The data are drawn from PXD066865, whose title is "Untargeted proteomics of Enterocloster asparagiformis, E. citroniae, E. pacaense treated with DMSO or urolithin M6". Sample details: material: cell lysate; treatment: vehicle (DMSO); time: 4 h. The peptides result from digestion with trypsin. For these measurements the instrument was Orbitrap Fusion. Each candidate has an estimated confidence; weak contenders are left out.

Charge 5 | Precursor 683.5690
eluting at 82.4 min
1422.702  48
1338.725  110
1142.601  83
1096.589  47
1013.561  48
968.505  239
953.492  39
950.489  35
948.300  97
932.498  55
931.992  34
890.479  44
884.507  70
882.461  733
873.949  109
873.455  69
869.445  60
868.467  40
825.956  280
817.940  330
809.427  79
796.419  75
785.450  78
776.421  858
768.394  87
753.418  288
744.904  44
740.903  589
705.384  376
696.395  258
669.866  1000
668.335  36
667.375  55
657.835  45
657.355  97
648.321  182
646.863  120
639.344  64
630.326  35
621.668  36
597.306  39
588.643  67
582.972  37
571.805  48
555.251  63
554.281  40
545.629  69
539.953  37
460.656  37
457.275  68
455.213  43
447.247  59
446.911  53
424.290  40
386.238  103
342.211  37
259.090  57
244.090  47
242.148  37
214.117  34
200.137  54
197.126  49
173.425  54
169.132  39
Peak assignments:
386.238	y4
457.275	y5
657.355	y7
785.450	y8
1013.561	y10
1142.601	y11
571.805	y11^2
1338.725	y13
669.866	y13^2
446.911	y13^3
705.384	y14^2
740.903	y15^2
776.421	y16^2
825.956	y17^2
890.479	y18^2
214.117	b3
342.211	b4
639.344	b7
768.394	b8
968.505	b10
1096.589	b11
646.863	b13^2
696.395	b14^2
753.418	b15^2
817.940	b16^2
545.629	b16^3
882.461	b17^2
588.643	b17^3
931.992	b18^2
621.668	b18^3
200.137	y2-H2O
950.489	b10-H2O
744.904	b15-NH3^2
809.427	b16-NH3^2
873.455	b17-H2O^2
873.949	b17-NH3^2
169.132	PV-CO internal
197.126	PV internal
242.148	VAA internal
244.090	NE internal
259.090	EE internal
424.290	VKPV internal
455.213	PVEE internal
554.281	PVEEV internal
447.247	y13^3 M+1
932.498	b18^2 M+1
Best hit: AAAKPAEETVKPVVNEEVAAAPVEEVKAEAPAAK, almost certain
Modifications: none
Molecular formula: C150H249N39O51
Intensity explained: 87%
Backbone bonds with an ion: 21 of 33
Protein: DUF6465 family protein (WMQ36_26650, A0ABV1DDV7)
Taxon: Enterocloster hominis
Observed mass: 3412.809 Da
Stretches of unproven order: P5-E7, T9-V10, P12-V13, P22-V23, E25-V26, A28-E29, P31-K34